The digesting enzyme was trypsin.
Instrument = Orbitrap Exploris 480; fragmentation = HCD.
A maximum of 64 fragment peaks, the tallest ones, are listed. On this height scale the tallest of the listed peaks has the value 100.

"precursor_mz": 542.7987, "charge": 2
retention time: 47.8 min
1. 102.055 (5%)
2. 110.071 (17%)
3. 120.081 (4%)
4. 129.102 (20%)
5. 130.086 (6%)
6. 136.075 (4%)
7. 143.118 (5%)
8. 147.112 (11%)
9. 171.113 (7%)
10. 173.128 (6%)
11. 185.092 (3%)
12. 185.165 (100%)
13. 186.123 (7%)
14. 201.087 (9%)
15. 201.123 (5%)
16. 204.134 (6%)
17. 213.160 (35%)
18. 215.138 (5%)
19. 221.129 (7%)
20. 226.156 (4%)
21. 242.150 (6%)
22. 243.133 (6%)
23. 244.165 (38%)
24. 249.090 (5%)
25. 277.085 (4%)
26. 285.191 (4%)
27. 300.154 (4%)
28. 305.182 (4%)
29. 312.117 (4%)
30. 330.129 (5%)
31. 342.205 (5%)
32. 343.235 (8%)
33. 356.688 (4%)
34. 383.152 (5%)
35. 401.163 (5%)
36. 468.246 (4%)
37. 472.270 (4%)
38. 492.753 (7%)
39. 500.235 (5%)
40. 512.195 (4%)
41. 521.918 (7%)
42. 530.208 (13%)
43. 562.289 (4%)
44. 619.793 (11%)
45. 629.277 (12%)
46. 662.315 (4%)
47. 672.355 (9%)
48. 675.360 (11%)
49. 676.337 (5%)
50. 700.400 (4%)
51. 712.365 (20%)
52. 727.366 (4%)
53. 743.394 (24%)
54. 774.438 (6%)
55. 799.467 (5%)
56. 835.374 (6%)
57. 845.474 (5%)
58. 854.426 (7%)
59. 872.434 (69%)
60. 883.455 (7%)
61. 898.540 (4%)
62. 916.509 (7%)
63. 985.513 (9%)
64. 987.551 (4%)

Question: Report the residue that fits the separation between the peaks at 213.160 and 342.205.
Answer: The peaks are 129.045 apart, matching glutamate (E) with residue mass 129.043.

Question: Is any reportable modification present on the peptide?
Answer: Negative.

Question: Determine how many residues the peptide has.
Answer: 10 residues in total.

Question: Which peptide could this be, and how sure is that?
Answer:
- VIEAEAEVPK (99%)

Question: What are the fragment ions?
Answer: y1 147.112, y2 244.165, y3 343.235, y6 672.355, y7 743.394, y8 872.434, y9 985.513, b2 213.160, b3 342.205, y1-H2O 129.102, y1-NH3 130.086, y2-H2O 226.156, y8-H2O 854.426, a2 185.165, internal EA 201.087, internal IE-CO 215.138, internal IE 243.133, internal AEV 300.154, internal EAE-H2O 312.117, internal EAE 330.129, internal EAEA 401.163, imm(E) 102.055
Likely co-fragmented peptide: GKVVDVLTPR (2+), giving b2 186.123, b3 285.191, y6 700.400, y7 799.467, y8 898.540